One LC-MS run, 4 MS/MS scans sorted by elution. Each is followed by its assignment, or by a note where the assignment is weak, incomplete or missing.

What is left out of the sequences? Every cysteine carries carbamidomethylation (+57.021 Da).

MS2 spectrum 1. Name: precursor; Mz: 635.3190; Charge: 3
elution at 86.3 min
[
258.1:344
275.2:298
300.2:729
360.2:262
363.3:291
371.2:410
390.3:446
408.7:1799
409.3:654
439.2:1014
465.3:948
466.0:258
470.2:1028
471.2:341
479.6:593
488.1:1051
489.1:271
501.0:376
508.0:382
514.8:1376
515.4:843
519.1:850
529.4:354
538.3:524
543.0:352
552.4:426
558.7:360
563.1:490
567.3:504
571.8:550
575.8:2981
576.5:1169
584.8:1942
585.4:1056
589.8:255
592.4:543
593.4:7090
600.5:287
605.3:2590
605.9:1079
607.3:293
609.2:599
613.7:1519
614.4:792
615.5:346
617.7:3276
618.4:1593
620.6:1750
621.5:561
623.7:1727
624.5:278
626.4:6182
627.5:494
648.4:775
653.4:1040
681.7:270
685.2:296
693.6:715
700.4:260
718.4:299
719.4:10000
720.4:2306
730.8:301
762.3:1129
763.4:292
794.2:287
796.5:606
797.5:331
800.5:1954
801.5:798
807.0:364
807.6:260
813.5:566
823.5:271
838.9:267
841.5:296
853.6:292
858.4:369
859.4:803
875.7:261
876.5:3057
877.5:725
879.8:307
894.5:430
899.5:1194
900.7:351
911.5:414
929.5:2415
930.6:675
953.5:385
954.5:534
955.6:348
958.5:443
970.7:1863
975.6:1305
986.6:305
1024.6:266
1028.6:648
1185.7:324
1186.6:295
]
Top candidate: [Carbamyl]-YRISGVPIVNNEEDQK
Confidence: more likely than not, 80%
Close rivals: something else (less likely, 20%)
Explained peaks: 719.4 -> b6; 593.4 -> y10++; 876.5 -> y7; 929.5 -> b8; 720.4 -> b6 M+1; 408.7 -> b7++; 514.8 -> b9++; 975.6 -> y8; 762.3 -> y6; 465.3 -> b8++; 519.1 -> y4; 859.4 -> y7-NH3; 648.4 -> y5; 877.5 -> y7 M+1; 930.6 -> b8 M+1; 1028.6 -> b9; 390.3 -> y3; 1185.7 -> y10; 275.2 -> y2; 1186.6 -> y10 M+1; 763.4 -> y6 M+1; 363.3 -> b2

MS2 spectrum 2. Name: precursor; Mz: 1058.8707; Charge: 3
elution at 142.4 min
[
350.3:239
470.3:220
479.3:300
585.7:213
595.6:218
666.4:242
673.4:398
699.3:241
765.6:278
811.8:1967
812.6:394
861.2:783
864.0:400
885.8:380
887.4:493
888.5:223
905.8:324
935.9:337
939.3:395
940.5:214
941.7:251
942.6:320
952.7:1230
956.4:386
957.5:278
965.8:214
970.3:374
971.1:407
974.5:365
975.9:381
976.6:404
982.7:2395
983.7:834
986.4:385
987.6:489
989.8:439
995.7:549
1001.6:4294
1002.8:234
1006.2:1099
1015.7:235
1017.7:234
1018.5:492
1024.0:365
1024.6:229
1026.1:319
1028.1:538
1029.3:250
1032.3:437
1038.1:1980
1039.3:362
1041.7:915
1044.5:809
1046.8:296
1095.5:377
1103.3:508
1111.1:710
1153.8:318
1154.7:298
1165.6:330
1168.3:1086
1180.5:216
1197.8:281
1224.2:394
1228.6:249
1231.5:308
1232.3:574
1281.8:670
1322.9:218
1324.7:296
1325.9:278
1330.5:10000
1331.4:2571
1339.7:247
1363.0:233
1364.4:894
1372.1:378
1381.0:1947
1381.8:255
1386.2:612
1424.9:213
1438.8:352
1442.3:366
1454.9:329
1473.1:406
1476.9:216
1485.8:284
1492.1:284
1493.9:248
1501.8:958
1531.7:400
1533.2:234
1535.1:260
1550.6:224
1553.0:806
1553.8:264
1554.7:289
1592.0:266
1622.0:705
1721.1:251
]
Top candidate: TAGPSTPVEITGLN[Deamidated]DVPQAGDQFLVFKDEK
Confidence: more likely than not, 65%
Close rivals: something else (less likely, 35%)
Explained peaks: 1330.5 -> y24++; 1001.6 -> y28+++; 982.7 -> y27+++; 811.8 -> y14++; 1381.0 -> y25++; 1168.3 -> y21++; 1501.8 -> y28++; 1622.0 -> y14; 765.6 -> y6; 1339.7 -> b14; 666.4 -> y5; 1424.9 -> y26++

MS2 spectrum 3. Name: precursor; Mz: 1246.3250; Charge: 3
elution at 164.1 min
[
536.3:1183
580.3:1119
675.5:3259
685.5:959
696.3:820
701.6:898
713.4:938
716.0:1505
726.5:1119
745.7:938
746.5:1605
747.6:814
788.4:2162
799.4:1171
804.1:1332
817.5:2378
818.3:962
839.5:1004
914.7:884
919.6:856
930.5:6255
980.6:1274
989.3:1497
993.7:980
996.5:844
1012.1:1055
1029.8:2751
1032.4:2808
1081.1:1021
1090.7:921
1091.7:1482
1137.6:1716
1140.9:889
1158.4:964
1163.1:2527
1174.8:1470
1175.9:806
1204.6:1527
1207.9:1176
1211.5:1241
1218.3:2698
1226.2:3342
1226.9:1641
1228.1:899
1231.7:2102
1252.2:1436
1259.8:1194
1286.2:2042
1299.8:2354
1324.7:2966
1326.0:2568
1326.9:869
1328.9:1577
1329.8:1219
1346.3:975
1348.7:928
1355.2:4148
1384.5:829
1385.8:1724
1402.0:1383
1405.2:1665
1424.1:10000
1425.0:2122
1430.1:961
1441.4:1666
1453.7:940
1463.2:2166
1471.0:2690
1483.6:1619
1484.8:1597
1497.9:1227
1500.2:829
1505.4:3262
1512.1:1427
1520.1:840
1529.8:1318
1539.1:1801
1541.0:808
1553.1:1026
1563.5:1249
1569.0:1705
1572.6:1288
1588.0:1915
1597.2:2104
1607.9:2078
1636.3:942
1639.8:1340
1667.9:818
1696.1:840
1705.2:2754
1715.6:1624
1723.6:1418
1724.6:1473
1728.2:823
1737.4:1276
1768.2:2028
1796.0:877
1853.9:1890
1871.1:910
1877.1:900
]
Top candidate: [Carbamyl]-EILDVIIKEEVVDPEDIDMLQDLVLAATNEALK
Confidence: less likely, 35%
Close rivals: something else (more likely than not, 65%)
Explained peaks: 1424.1 -> b12; 930.5 -> y9; 1355.2 -> b23++; 675.5 -> y6; 1324.7 -> b11; 1029.8 -> y10; 817.5 -> y8; 1425.0 -> b12 M+1; 1539.1 -> b13; 1385.8 -> y13 or y25++; 746.5 -> y7; 799.4 -> y8-H2O; 726.5 -> b6; 839.5 -> b7; 818.3 -> y8 M+1; 1796.0 -> b32++; 747.6 -> y7 M+1

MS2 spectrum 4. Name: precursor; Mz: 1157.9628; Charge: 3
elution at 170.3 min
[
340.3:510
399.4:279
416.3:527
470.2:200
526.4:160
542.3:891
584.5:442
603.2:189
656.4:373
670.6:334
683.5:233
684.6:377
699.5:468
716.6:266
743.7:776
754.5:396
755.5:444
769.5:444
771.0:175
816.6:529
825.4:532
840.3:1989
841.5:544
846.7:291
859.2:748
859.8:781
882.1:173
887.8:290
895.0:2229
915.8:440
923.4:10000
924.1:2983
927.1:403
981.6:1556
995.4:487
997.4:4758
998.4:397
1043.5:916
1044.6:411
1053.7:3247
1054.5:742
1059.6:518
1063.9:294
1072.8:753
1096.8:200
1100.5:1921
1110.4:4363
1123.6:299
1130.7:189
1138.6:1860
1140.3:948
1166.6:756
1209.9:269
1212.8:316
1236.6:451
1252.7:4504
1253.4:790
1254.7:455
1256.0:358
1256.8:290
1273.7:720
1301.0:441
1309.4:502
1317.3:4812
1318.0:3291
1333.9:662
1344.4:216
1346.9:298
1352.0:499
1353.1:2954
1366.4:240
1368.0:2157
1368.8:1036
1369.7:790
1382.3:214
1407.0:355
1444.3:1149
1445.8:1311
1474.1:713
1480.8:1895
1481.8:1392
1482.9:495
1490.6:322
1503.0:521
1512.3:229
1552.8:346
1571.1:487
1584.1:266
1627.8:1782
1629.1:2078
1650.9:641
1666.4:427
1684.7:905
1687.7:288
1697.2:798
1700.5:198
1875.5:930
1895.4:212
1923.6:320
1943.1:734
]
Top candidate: [Carbamyl]-LIEALDAAEGDLLLFGADQFEVVAASLGALRLK
Confidence: about even, 40%
Close rivals: something else (about even, 60%)
Explained peaks: 923.4 -> y18++; 840.3 -> b8; 1480.8 -> b14; 1627.8 -> b15; 981.6 -> y10-H2O; 1481.8 -> b14 M+1; 1684.7 -> b16; 859.2 -> y16++; 1474.1 -> y14; 841.5 -> b8 M+1; 416.3 -> y3; 1254.7 -> b12; 1236.6 -> b12-H2O; 769.5 -> b7; 1123.6 -> b11-H2O; 470.2 -> b4

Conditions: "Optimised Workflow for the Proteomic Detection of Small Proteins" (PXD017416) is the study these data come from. Sample source (organism): Bacillus subtilis subsp. subtilis str. 168. Experimental condition: strain: 168 trp+; material: cells; extract: Lys-C digest; method: LTQ Orbitrap Elite, CID. Spectra were acquired by CID fragmentation. Expect fragment mass errors of up to 0.5 m/z.